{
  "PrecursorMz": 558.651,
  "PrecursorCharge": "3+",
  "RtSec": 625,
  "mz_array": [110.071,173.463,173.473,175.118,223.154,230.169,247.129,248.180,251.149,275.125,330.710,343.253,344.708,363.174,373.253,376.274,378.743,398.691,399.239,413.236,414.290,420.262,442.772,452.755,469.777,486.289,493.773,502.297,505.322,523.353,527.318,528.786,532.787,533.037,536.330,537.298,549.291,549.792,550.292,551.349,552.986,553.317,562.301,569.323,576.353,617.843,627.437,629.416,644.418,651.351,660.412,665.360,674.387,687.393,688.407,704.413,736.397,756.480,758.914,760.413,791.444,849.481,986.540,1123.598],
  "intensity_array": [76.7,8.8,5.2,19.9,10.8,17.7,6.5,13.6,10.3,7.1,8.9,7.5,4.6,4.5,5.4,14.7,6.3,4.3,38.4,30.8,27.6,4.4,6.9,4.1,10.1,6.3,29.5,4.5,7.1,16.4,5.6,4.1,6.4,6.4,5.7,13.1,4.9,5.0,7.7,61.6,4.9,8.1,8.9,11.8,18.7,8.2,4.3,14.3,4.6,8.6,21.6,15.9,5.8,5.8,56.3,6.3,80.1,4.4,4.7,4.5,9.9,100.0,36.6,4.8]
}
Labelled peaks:
mz,ion
175.118,y1
373.253,y3
502.297,y4
665.360,y5
736.397,y6
849.481,y7
986.540,y8
493.773,y8^2
1123.598,y9
562.301,y9^2
343.253,b1
414.290,b2
551.349,b3
688.407,b4
344.708,b4^2
413.236,b5^2
469.777,b6^2
651.351,b9^2
523.353,a3
660.412,a4
223.154,internal HL-CO
247.129,internal HH-CO
251.149,internal HL
275.125,internal HH
110.071,imm H
230.169,whole tag
Match: (tmt)-IAHHHLAYEVVR
How sure: confident
Modified residues: a TMT 6/10/11-plex tag on the N-terminus | Formula: C74[13C]4H121N22[15N]O18 | Share of listed intensity explained: 69% | Backbone bonds with an ion: 10 of 11 | Species: Chaetomium thermophilum | Neutral mass: 1672.931 Da

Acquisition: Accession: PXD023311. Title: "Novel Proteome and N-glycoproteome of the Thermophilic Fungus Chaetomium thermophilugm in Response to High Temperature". The material is from Thermochaetoides thermophila. The protease here was trypsin. Note that the data were acquired on Q Exactive Plus with HCD fragmentation.